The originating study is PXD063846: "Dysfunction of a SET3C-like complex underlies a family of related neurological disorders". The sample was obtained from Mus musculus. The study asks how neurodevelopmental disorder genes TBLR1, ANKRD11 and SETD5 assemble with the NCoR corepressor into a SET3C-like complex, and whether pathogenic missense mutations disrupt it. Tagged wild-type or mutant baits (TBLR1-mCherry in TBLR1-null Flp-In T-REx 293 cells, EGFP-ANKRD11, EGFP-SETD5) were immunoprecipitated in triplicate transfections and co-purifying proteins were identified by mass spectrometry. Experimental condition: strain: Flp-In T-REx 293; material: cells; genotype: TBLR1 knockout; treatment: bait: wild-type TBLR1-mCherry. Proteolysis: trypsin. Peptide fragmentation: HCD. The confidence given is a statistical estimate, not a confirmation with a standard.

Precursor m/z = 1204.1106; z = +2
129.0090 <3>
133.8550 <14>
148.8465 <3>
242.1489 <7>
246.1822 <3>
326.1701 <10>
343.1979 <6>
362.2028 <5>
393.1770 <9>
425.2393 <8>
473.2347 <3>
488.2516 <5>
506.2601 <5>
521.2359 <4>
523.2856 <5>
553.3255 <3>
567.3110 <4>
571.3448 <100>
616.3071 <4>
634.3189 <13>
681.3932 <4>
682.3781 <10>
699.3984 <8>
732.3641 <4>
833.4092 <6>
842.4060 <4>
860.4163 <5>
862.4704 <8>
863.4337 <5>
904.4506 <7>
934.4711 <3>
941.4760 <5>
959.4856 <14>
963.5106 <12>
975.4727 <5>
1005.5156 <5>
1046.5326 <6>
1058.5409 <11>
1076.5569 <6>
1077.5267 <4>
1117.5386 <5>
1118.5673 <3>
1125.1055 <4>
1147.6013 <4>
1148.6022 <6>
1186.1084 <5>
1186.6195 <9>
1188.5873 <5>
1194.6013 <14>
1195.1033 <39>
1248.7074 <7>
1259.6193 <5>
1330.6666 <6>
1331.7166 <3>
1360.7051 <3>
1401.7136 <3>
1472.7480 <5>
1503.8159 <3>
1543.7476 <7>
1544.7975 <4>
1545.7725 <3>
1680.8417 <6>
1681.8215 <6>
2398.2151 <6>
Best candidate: (+43.01)-DKLAQQHAAAAAAAAAATNQQGSAK
Estimated probability: 85%
Molecular formula: C98H163N35O36; Monoisotopic mass: 2406.2000 Da; Precursor mass error: +2.8 ppm; Bonds covered: 15 of 24; Measured neutral mass: 2406.207 Da; Order not shown by the fragments: K2-Q6, H7-A8, N19-Q20, G22-K25
Explained peaks: 362.20 [y4] | 732.36 [y7] | 833.41 [y8] | 904.45 [y9] | 975.47 [y10] | 1046.53 [y11] | 1117.54 [y12] | 1188.59 [y13] | 1259.62 [y14] | 1330.67 [y15] | 1401.71 [y16] | 1472.75 [y17] | 1680.84 [y19] | 1125.11 [y24^2] | 1077.53 [b10] | 1148.60 [b11] | 959.49 [b20^2] | 473.23 [y5-NH3] | 1195.10 [precursor-H2O^2]